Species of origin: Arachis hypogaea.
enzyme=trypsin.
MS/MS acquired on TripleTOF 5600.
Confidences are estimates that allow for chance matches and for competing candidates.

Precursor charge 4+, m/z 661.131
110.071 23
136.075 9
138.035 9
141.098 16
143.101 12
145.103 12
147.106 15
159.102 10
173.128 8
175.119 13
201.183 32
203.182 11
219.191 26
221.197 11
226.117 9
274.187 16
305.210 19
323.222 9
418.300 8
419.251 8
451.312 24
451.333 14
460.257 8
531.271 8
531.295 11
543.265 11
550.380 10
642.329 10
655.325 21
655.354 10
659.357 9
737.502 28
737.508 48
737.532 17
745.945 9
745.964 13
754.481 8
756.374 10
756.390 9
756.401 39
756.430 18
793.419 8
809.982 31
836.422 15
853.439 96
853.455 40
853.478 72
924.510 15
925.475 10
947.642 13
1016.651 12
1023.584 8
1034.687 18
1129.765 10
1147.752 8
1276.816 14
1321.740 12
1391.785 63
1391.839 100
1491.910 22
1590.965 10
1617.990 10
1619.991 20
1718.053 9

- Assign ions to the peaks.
  y1 (175.119) | y2 (274.187) | y4 (460.257) | y5 (531.295) | y6-NH3 (642.329) | y6 (659.357) | b1 (737.508) | b8++ (745.964) | y7 (756.401) | b9++ (809.982) | y8-NH3 (836.422) | y8 (853.455) | b3 (947.642) | b4-H2O (1016.651) | b4 (1034.687) | b5-H2O (1129.765) | b5 (1147.752) | b6 (1276.816) | b7 (1391.839) | b10 (1718.053)

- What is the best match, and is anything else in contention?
  [iTRAQ8plex]-K[iTRAQ8plex]PLSIEDVQVAPPQAGEVR
P(correct): 0.99

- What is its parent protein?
  S-(hydroxymethyl)glutathione dehydrogenase (Ahy_A06g027814, A0A445CPZ0), residues 20 to 38; number of other genes with the same peptide: 1.

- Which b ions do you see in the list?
  b1, b3, b4, b5, b6, b7, b8, b9 and b10.

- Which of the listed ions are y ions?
  y1, y2, y4, y5, y6, y7 and y8.